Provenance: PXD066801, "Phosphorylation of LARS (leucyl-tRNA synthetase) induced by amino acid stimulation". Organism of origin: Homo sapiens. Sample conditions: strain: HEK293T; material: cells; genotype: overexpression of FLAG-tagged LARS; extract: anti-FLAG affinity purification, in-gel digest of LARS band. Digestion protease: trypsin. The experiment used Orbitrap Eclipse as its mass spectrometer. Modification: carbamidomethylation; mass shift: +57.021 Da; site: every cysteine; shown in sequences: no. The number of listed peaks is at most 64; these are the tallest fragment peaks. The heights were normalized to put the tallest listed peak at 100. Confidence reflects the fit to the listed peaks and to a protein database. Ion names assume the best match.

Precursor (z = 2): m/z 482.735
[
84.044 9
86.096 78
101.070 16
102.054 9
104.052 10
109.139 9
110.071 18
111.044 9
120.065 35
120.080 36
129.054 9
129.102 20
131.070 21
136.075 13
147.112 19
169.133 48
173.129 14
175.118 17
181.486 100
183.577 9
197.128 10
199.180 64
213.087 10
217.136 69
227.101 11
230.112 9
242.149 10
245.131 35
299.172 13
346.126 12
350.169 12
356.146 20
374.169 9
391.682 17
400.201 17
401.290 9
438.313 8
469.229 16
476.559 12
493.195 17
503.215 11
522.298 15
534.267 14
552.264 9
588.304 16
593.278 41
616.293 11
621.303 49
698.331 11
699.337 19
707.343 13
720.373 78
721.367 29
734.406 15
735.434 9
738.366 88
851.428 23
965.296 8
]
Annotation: [(120.07, "y1"), (245.13, "b2"), (374.17, "b3"), (503.22, "b4"), (616.29, "b5"), (102.05, "y1-H2O"), (230.11, "y2-H2O"), (699.34, "b6-H2O"), (217.14, "a2"), (588.30, "a5"), (356.15, "internal-PEE"), (469.23, "internal-PEEL"), (698.33, "internal-PEELTQ"), (84.04, "imm E-H2O"), (86.10, "imm L/I"), (101.07, "imm Q"), (120.08, "imm F")]
First choice: FPEELTQT (possible, 60%)